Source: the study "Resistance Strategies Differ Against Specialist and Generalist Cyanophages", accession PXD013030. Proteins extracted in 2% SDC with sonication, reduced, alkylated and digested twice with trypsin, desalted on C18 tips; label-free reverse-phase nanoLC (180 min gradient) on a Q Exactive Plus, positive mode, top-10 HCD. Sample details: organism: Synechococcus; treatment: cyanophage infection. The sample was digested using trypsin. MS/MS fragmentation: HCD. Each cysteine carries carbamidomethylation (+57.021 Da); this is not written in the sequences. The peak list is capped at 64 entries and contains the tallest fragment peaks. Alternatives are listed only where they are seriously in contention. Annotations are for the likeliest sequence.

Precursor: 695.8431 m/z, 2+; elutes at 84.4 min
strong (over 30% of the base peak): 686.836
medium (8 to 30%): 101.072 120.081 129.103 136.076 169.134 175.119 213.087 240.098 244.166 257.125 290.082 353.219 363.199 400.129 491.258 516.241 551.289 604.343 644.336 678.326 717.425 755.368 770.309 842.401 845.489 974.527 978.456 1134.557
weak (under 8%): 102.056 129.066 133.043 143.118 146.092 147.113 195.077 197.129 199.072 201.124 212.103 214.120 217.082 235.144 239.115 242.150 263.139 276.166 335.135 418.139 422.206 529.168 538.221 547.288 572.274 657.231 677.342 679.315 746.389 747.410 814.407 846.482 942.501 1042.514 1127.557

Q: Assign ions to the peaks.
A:
175.119  y1+
276.166  y2+
363.199  y3+
491.258  y4+
604.343  y5+
717.425  y6+
845.489  y7+
974.527  y8+
1134.557  y9+
257.125  b2+
239.115  b2-H2O+
240.098  b2-NH3+
400.129  b3-NH3+
529.168  b4-NH3+
657.231  b5-NH3+
770.309  b6-NH3+
101.072  a1+
686.836  precursor-H2O++
242.150  QL internal
290.082  CE internal
418.139  QCE internal
102.056  imm E
133.043  imm C(cam)

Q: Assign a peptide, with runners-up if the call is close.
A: {"QQCEQLLQSTR": "99%"}

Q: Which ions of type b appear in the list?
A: b2.

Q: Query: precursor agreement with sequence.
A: The error is +3.3 ppm, given a calculated m/z of 695.8408.

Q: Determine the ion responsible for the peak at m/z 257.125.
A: Ion: b2+. m/z: 257.125. Corresponds to the first 2 residues (QQ), charge 1+.

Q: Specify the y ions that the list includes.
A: y1, y2, y3, y4, y5, y6, y7, y8 and y9.